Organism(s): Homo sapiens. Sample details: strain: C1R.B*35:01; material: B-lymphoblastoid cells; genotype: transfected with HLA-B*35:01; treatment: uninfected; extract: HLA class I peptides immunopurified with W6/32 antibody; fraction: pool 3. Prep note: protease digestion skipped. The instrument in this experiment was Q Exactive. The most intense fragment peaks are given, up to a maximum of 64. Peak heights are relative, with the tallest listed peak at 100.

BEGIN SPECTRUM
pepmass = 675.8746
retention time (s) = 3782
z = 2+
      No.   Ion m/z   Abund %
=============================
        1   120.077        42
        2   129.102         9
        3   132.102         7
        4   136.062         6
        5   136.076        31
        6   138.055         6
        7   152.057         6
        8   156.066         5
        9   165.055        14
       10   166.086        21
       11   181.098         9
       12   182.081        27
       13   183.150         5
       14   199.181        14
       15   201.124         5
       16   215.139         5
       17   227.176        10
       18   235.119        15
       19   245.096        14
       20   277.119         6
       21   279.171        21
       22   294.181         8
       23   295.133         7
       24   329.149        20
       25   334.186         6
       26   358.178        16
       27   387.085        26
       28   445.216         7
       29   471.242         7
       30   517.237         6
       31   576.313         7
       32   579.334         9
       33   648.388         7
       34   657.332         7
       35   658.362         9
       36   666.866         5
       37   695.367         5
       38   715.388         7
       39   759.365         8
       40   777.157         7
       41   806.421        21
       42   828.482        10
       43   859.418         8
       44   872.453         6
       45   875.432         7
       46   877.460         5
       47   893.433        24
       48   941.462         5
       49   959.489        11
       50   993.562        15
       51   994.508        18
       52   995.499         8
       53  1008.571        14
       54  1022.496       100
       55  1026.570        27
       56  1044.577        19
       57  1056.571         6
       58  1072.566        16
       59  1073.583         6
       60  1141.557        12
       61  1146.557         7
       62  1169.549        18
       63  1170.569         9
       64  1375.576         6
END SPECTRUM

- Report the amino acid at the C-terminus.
  Residue: phenylalanine (F).

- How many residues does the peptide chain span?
  The peptide has 12 residues.

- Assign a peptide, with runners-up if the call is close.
  M(+15.99)PLSEGKSILLF [confident]

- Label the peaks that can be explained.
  {"166.086": "y1", "181.098": "b2-CH4SO", "245.096": "b2", "279.171": "y2", "294.181": "b3-CH4SO", "358.178": "b3", "445.216": "b4", "471.242": "b9-H2O^2+", "666.866": "parent-H2O^2+", "759.365": "b7", "941.462": "b9-H2O", "959.489": "b9", "993.562": "y9", "1008.571": "b10-CH4SO", "1044.577": "a10", "1072.566": "b10"}

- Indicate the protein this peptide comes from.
  Bcl-2-like protein 13 (BCL2L13, Q9BXK5), residues 452 to 463.